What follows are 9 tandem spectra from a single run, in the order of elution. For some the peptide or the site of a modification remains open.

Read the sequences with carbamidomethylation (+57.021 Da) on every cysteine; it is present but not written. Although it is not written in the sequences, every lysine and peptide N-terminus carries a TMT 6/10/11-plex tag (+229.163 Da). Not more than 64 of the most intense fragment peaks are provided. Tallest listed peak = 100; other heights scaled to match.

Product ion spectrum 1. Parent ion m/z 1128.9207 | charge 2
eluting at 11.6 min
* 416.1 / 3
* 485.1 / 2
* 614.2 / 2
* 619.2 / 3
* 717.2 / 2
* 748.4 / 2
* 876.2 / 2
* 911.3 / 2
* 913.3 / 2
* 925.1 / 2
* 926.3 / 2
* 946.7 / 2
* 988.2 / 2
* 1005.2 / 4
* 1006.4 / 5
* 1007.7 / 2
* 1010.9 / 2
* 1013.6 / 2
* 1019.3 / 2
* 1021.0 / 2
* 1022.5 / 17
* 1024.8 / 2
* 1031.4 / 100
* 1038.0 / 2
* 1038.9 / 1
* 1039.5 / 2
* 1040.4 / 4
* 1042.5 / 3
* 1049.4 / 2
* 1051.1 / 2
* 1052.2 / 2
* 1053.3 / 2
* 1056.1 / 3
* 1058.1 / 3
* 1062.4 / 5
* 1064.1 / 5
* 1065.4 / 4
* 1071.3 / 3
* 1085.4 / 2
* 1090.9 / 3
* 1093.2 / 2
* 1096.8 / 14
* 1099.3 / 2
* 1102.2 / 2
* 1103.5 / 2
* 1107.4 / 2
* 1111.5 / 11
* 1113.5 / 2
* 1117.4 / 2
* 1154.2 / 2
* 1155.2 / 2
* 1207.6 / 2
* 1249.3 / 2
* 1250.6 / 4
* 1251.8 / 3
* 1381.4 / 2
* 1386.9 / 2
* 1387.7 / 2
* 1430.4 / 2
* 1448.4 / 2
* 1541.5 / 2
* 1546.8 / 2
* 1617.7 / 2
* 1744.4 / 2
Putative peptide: ADS[+79.9663]ES[+79.9663]EEDEQESEEVR (90%)
Calculated monoisotopic mass: 2255.8195 Da; Share of listed intensity explained: 9%; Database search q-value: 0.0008; From protein: Splicing factor C9orf78 homolog (Q3TQI7); Species: Mus musculus; Measured neutral mass: 2255.827 Da
Assignments: b2 = 416.1; b3-H3PO4 = 485.1; b4-H3PO4 = 614.2; y5 = 619.2; y8-NH3 = 988.2; y8 = 1005.2; y9-NH3 = 1103.5; b8-H3PO4 = 1154.2; b8-H3PO4 iso1 = 1155.2; y10 = 1249.3; b9 = 1381.4

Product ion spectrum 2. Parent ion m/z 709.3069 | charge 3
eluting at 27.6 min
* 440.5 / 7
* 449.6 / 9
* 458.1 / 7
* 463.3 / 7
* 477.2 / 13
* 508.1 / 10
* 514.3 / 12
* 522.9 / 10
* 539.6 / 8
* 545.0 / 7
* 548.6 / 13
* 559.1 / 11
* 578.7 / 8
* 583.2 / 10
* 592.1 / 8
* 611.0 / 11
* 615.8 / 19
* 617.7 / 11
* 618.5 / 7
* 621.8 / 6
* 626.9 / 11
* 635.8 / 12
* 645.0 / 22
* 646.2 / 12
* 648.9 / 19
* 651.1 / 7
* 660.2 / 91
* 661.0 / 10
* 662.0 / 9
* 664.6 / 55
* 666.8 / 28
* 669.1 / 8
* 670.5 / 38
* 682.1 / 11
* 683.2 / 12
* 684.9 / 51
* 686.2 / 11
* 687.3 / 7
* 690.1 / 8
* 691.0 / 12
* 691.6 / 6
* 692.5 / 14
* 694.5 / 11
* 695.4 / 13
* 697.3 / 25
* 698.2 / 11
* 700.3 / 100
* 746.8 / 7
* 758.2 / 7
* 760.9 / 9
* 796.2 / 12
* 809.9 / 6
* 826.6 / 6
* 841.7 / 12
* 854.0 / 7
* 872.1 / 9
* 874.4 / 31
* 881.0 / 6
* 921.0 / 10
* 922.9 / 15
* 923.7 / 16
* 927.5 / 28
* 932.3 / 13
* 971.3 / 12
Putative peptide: DLTHS[+79.9663]DSESSLHMSDR (50%); alternatively DLTHSDS[+79.9663]ESSLHMSDR (35%); alternatively DLTHSDSESS[+79.9663]LHMSDR (10%)
The fragments leave the site open.
From protein: Stromal interaction molecule 1 (Stim1, P70302); Species: Mus musculus; Measured neutral mass: 2124.899 Da
Assignments (best match): y4 = 508.1; b10-H3PO4++ = 635.8; b10++ = 684.9; b11-H3PO4++ = 692.5; y6 = 758.2; b12-H3PO4++ = 760.9; b12++ = 809.9; b13-H3PO4++ = 826.6; b15-H3PO4++ = 927.5; y8 = 932.3

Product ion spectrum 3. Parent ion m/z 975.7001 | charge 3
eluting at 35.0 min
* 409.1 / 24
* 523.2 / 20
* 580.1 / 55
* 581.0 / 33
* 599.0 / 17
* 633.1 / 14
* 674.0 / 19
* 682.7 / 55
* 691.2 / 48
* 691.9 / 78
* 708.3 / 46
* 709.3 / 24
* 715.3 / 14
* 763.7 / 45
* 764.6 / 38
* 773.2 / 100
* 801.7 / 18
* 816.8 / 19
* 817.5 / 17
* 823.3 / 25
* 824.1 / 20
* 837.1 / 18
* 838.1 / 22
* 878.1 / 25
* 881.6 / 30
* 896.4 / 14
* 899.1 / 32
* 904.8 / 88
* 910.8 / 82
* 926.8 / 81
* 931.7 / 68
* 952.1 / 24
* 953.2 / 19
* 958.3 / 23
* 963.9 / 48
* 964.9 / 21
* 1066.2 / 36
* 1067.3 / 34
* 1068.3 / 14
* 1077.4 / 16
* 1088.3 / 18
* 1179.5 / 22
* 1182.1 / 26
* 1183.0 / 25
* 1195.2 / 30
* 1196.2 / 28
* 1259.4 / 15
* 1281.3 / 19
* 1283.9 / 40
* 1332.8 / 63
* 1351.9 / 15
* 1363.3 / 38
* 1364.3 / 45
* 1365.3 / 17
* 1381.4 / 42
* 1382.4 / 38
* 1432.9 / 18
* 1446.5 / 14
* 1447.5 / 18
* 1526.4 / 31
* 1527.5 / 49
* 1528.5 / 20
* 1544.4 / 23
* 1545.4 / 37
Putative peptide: VEEDS[+79.9663]DS[+79.9663]ETYGEENDEQGNFSR (75%); alternatively VEEDSDS[+79.9663]ETY[+79.9663]GEENDEQGNFSR (5%); alternatively VEEDSDS[+79.9663]ET[+79.9663]YGEENDEQGNFSR (5%); alternatively VEEDS[+79.9663]DSET[+79.9663]YGEENDEQGNFSR (5%)
The fragments leave the site open.
From protein: Cell death regulator Aven (Aven, Q9D9K3); Species: Mus musculus; Measured neutral mass: 2924.078 Da
Assignments (best match): y3 = 409.1; y4 = 523.2; y5 = 580.1; y12++ = 691.2; y6 = 708.3; y6 iso1 = 709.3; y13++ = 773.2; b12-H3PO4++ = 816.8; y14++ = 823.3; y7 = 837.1; y8 = 952.1; y9 = 1066.2; y10 = 1195.2; y10 iso1 = 1196.2; b19++ = 1259.4; b20++ = 1332.8; b9-H2O = 1363.3; y12 or b9 = 1381.4; b10-H3PO4 = 1446.5; b10-H2O = 1526.4; b10 or y13 = 1544.4

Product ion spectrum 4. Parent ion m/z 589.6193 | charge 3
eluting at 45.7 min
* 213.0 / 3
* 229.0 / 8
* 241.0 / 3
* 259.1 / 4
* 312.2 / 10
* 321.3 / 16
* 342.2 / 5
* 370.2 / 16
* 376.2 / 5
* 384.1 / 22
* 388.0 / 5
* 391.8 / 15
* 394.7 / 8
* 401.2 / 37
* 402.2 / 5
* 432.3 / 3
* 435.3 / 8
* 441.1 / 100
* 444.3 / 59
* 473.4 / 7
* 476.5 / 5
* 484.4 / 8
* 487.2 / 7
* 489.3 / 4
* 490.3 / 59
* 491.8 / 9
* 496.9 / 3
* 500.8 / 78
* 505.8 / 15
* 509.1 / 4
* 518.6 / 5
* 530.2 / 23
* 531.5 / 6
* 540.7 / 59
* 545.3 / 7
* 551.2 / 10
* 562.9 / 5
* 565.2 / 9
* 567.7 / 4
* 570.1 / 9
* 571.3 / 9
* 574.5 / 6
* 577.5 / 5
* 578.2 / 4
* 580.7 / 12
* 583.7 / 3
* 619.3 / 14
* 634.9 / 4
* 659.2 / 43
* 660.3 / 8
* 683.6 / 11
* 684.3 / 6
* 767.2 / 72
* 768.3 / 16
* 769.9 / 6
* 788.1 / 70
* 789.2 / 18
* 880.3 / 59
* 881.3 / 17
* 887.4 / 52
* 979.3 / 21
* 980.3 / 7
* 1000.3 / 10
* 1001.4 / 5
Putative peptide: SSS[+79.9663]PVLVEEEPER (55%); alternatively SS[+79.9663]SPVLVEEEPER (25%); alternatively S[+79.9663]SSPVLVEEEPER (15%)
The fragments leave the site open.
From protein: Phosphatase and actin regulator 4 (Phactr4, Q501J7); Species: Mus musculus; Measured neutral mass: 1765.836 Da
Assignments (best match): a2 = 376.2; y3-NH3 or b5++ = 384.1; b6-H3PO4++ = 391.8; y6++ = 394.7; y3 = 401.2; y3 iso1 = 402.2; b6++ or b7-H3PO4++ = 441.1; y7++ = 444.3; b7++ = 490.3; y8-H2O++ = 491.8; y8++ = 500.8; b8-H3PO4++ = 505.8; y4 = 530.2; b4-H3PO4 or b9-H3PO4++ = 570.1; p-H2O+++ = 583.7; b9++ = 619.3; b10-H3PO4++ = 634.9; y5 = 659.2; y5 iso1 = 660.3; b10++ or b11-H3PO4++ = 683.6; b5 = 767.2; b5 iso1 = 768.3; y6 = 788.1; y6 iso1 = 789.2; b6 = 880.3; b6 iso1 = 881.3; y7 = 887.4; b7 = 979.3; b7 iso1 = 980.3; y8 = 1000.3; y8 iso1 = 1001.4

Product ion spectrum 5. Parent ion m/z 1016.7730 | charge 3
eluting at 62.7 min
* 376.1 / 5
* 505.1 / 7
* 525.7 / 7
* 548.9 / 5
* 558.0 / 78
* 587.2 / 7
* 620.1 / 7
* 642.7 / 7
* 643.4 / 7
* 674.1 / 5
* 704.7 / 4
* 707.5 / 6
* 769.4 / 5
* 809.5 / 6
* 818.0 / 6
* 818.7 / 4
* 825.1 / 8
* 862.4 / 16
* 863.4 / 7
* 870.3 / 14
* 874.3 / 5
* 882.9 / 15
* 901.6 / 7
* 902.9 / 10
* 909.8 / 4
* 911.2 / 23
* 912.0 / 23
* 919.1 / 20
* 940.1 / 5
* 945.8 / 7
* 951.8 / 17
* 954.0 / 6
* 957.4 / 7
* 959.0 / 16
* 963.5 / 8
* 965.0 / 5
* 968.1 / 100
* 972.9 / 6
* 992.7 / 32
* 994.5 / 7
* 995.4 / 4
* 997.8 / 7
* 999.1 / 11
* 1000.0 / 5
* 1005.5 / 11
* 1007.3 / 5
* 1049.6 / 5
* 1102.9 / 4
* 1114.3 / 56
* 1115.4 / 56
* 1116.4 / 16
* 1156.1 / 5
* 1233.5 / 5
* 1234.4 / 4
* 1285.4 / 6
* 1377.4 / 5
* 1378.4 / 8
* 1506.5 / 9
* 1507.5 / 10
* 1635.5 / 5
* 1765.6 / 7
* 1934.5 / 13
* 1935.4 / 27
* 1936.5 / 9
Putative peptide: QASASYDS[+79.9663]EEEEEGLPM[+15.9949]SYDEK (65%); alternatively QASAS[+79.9663]YDSEEEEEGLPM[+15.9949]SYDEK (25%); alternatively QAS[+79.9663]ASYDSEEEEEGLPM[+15.9949]SYDEK (5%)
The fragments leave the site open.
From protein: Bromodomain-containing protein 3 (Brd3, Q8K2F0); Species: Mus musculus; Measured neutral mass: 3047.297 Da
Assignments (best match): y1 = 376.1; y2 = 505.1; y7++ = 558.0; b4 = 587.2; y3 = 620.1; y9++ = 642.7; b5 = 674.1; b11-H3PO4++ = 704.7; b12-H3PO4++ = 769.4; b14-H3PO4++ = 862.4; y5 = 870.3; b13++ = 882.9; b14++ = 911.2; b15-H3PO4++ = 919.1; b15-H2O++ = 959.0; b15++ = 968.1; b16-H2O++ = 1007.3; y7 = 1114.3; b10 = 1377.4; b11 = 1506.5; b12 = 1635.5; b15 = 1934.5

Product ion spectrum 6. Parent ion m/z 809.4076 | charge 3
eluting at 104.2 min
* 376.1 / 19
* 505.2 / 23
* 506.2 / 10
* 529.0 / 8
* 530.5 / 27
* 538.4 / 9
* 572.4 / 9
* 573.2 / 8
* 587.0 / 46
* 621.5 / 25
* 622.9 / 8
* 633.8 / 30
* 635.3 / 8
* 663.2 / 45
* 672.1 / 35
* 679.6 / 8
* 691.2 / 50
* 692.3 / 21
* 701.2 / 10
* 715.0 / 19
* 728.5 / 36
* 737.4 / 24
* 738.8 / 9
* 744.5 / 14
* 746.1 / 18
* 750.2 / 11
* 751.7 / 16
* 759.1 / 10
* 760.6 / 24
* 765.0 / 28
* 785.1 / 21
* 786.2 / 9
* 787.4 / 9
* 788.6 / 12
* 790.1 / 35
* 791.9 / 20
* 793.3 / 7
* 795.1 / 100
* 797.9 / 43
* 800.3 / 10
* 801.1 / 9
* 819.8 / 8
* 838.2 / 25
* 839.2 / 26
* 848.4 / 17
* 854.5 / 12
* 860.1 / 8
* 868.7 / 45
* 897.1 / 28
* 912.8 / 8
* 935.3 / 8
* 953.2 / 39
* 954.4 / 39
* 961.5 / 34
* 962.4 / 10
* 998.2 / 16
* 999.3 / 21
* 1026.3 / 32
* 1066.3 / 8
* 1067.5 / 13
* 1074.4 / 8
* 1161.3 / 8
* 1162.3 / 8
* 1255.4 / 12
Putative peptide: LHS[+79.9663]SNPNLSTLDFGEEK (70%); alternatively LHSS[+79.9663]NPNLSTLDFGEEK (20%); alternatively LHSSNPNLS[+79.9663]TLDFGEEK (5%)
The fragments leave the site open.
Measured neutral mass: 2425.201 Da
Assignments (best match): y1 = 376.1; y2 = 505.2; y2 iso1 = 506.2; b8++ = 587.0; y4 = 691.2; y4 iso1 = 692.3; b11++ = 737.4; b5-H3PO4 = 750.2; y12++ = 790.1; b12++ = 795.1; b13-H3PO4++ = 819.8; y5 = 838.2; b5 = 848.4; b13++ = 868.7; b14++ = 897.1; y6-H2O = 935.3; y6 = 953.2; b15++ = 961.5; b16++ = 1026.3; y7 = 1066.3; b8-H3PO4 = 1074.4

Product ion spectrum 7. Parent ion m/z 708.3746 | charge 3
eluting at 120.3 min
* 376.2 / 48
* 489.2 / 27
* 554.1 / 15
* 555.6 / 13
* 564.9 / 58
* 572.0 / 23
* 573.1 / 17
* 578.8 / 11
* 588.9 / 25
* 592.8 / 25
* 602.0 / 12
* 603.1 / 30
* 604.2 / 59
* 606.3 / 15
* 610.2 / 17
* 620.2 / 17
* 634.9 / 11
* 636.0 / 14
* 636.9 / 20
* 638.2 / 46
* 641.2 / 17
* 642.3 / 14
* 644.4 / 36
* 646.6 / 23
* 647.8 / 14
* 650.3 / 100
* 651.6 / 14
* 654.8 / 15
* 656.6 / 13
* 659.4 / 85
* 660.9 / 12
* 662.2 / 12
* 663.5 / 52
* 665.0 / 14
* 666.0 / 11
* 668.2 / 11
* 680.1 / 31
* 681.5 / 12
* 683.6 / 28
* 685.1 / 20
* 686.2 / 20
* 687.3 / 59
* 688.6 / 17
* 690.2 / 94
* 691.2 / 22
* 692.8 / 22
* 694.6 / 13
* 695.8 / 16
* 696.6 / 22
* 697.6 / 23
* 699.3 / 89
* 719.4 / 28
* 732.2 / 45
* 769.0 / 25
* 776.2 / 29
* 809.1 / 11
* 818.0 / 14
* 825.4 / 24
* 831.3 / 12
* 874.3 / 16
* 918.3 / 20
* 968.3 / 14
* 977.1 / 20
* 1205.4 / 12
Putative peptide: DIDAS[+79.9663]PSPLSVQDLK (75%); alternatively DIDASPS[+79.9663]PLSVQDLK (25%)
The fragments leave the site open.
From protein: SURP and G-patch domain-containing protein 1 (Sugp1, Q8CH02); Species: Mus musculus; Measured neutral mass: 2122.102 Da
Assignments (best match): y1 = 376.2; y2 = 489.2; b9-H3PO4++ = 554.1; y8++ = 564.9; b9++ = 603.1; y3 = 604.2; b4 = 644.4; b10++ = 646.6; b11-H2O++ = 687.3; b11++ = 696.6; y4 = 732.2; b13-H3PO4++ = 769.0; y12++ = 776.2; b13++ = 818.0; b14-H3PO4++ = 825.4; y5 = 831.3; b14++ = 874.3; y6 = 918.3; b9 = 1205.4

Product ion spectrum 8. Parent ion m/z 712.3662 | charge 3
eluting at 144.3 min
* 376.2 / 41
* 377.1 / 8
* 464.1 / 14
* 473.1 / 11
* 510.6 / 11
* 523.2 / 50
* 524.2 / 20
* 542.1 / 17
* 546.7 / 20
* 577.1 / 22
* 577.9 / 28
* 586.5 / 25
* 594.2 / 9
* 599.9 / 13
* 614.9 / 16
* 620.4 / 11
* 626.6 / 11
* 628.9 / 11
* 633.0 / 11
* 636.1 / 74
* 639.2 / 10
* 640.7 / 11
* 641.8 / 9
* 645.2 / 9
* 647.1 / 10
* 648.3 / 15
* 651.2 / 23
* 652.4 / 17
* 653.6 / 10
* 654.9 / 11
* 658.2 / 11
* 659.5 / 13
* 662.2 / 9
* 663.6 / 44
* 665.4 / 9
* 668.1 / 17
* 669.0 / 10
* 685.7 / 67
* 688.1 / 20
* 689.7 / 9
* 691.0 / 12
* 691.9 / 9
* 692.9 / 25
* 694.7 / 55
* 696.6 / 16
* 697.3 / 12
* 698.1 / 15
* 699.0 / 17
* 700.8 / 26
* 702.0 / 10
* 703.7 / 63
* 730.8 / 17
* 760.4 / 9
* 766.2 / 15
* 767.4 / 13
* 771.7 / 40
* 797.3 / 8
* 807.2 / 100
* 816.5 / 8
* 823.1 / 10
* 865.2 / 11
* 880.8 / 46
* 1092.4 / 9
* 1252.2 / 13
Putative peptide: SAPDFT[+79.9663]ATAVVDGAFK (55%); alternatively SAPDFTAT[+79.9663]AVVDGAFK (25%); alternatively S[+79.9663]APDFTATAVVDGAFK (15%)
The fragments leave the site open.
From protein: Peroxiredoxin-2 (Prdx2, Q61171); Species: Mus musculus; Measured neutral mass: 2134.077 Da
Assignments (best match): y1 = 376.2; y1 iso1 = 377.1; y2 = 523.2; y2 iso1 = 524.2; y3 = 594.2; b10++ = 636.1; y4 = 651.2; b11++ = 685.7; y11++ = 694.7; y5 = 766.2; b13++ = 771.7; b14++ = 807.2; y6 or y14-H2O++ = 865.2; b15++ = 880.8

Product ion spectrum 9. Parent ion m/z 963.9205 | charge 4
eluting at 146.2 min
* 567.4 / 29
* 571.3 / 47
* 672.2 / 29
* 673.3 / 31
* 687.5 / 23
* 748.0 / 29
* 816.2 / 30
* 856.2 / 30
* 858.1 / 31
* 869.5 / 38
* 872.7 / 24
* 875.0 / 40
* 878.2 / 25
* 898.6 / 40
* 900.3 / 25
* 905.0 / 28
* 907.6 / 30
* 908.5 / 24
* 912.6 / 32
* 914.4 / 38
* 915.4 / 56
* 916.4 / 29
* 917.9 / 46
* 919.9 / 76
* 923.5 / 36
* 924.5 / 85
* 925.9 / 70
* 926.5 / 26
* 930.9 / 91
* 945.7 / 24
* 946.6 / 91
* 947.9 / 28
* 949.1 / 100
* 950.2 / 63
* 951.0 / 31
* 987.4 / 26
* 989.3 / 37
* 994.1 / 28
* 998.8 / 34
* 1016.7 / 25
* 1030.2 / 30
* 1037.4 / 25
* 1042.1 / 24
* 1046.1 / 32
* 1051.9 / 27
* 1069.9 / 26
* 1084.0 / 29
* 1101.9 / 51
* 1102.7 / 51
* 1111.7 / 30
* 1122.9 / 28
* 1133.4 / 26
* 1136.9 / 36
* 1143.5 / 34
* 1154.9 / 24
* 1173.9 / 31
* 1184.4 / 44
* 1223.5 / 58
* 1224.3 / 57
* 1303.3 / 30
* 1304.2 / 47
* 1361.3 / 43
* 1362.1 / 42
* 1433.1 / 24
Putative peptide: EVITSDDGSDCGDATELDISHSFSGSLDELS[+79.9663]ER (35%); alternatively EVITSDDGSDCGDATELDISHSFSGS[+79.9663]LDELSER (30%); alternatively EVITSDDGSDCGDATELDISHSFS[+79.9663]GSLDELSER (10%); alternatively EVITSDDGSDCGDATELDISHS[+79.9663]FSGSLDELSER (5%)
The fragments leave the site open.
Measured neutral mass: 3851.653 Da
Assignments (best match): b3 = 571.3; b4 = 672.2; y24+++ = 907.6; y9-H3PO4 = 987.4; b7 or b17-H2O++ = 989.3; y27+++ = 994.1; y18-H2O++ = 1042.1; y19++ = 1101.9; b9 = 1133.4; y20++ = 1136.9; b21++ = 1224.3; y23++ = 1303.3

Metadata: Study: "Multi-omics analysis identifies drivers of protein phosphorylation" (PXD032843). Sample species: Mus musculus. Sample details: strain: Collaborative Cross strains (mixed in multiplex); material: liver; treatment: fasted 6 hours; extract: Fe-NTA phosphopeptide enrichment; multiplexed samples: male and female mice of 58 Collaborative Cross strains plus pooled reference. The digestion used trypsin. These are CID spectra. Fragment tolerance: 0.5 m/z.